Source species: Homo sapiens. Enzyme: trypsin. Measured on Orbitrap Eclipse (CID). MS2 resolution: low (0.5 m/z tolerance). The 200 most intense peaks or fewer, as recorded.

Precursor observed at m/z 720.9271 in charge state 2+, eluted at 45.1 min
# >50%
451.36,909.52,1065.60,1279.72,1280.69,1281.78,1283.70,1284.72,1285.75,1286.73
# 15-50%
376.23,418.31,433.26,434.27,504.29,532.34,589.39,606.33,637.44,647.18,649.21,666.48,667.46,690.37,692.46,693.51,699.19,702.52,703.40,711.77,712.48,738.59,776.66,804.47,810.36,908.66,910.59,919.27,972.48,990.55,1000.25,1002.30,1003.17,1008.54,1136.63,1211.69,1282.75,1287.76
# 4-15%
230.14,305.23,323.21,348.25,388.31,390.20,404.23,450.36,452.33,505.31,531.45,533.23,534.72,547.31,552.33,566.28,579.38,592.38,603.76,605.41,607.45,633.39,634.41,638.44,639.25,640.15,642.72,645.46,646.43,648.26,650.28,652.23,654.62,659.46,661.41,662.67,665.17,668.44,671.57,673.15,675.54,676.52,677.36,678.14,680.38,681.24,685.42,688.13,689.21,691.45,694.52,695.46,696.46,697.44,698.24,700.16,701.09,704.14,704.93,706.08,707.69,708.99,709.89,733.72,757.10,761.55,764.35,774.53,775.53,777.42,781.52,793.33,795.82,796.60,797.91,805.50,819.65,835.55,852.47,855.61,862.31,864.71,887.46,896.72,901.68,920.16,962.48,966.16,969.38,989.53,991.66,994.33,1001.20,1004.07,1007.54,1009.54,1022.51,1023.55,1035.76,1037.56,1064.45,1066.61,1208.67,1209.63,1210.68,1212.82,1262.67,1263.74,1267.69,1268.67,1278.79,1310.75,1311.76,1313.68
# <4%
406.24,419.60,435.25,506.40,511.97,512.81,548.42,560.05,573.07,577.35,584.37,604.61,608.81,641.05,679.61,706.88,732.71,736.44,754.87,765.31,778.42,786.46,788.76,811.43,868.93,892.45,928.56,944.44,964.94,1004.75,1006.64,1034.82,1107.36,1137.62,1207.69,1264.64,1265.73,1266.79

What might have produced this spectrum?
(tmtpro)-AGVGQSWK(tmtpro) - 99%

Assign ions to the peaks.
| m/z | ion |
|---|---|
| 451.36 | y1 |
| 637.44 | y2 |
| 852.47 | y4 |
| 909.52 | y5 |
| 1008.54 | y6 |
| 1065.60 | y7 |
| 376.23 | b1 |
| 433.26 | b2 |
| 532.34 | b3 |
| 589.39 | b4 |
| 804.47 | b6 |
| 990.55 | b7 |
| 892.45 | y5-NH3 |
| 786.46 | b6-H2O |
| 972.48 | b7-H2O |
| 348.25 | a1 |
| 504.29 | a3 |
| 711.77 | p-H2O++ |
| 452.33 | y1 isotope |
| 533.23 | b3 isotope |
| 638.44 | y2 isotope |
| 805.50 | b6 isotope |
| 910.59 | y5 isotope |
| 991.66 | b7 isotope |
| 1009.54 | y6 isotope |
| 1066.61 | y7 isotope |

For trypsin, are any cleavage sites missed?
No missed cleavages.

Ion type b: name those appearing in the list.
b1, b2, b3, b4, b6 and b7.

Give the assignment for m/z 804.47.
At m/z 804.47 the ion is b6, which denotes the first 6 residues (AGVGQS), charge 1+.

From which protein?
Tissue factor (F3, P13726), residues 280 to 287.